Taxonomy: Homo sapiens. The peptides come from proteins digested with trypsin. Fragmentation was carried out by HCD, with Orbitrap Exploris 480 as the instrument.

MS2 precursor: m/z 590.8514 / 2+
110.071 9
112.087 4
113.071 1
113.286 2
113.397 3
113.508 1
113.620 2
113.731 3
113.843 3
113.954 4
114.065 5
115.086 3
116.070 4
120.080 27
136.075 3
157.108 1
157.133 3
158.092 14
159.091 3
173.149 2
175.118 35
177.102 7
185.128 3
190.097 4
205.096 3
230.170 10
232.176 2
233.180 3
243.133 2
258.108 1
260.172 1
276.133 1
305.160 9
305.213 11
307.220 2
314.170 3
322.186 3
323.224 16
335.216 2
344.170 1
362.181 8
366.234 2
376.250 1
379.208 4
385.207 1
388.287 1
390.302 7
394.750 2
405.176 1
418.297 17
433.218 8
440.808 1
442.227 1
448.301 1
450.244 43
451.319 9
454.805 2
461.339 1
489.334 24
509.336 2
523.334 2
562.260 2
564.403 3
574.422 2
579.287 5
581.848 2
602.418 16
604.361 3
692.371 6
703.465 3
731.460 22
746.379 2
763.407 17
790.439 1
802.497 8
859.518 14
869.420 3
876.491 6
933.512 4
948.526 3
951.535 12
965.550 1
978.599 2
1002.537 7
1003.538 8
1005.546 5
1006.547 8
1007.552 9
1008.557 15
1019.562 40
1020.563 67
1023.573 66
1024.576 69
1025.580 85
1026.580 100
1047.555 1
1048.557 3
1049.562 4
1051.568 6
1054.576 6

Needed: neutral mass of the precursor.
1179.688 Da, the result of (m/z minus 1.00728) times 2.

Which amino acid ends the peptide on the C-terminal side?
Arginine (R).

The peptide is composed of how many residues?
Residues: 8.

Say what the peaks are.
450.244: y4; 175.118: y1; 120.080: imm F; 489.334: b2; 731.460: b4; 418.297: b1; 763.407: y7; 602.418: b3; 859.518: b6; 158.092: y1-17; 305.213: cleaved tag; 305.160: y2-17; 362.181: y3-17; 802.497: b5; 433.218: y4-17; 390.302: a1; 692.371: y6; 579.287: y5; 379.208: y3; 112.087: imm R-17; 314.170: AIE internal; 322.186: y2; 703.465: a4; 562.260: y5-17; 574.422: a3; 581.848: precursor-18(2+); 746.379: y7-17; 461.339: a2; 276.133: AGF internal; 157.108: y1-18; 385.207: AIEA internal; 405.176: EAGF internal; 258.108: EAG internal

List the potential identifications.
(+304.21)-LAIEAGFR, very strong, 99%

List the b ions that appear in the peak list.
b1, b2, b3, b4, b5 and b6.

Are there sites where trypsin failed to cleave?
No.

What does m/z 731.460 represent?
The m/z 731.460 peak is b4, meaning the first 4 residues (LAIE), charge 1+.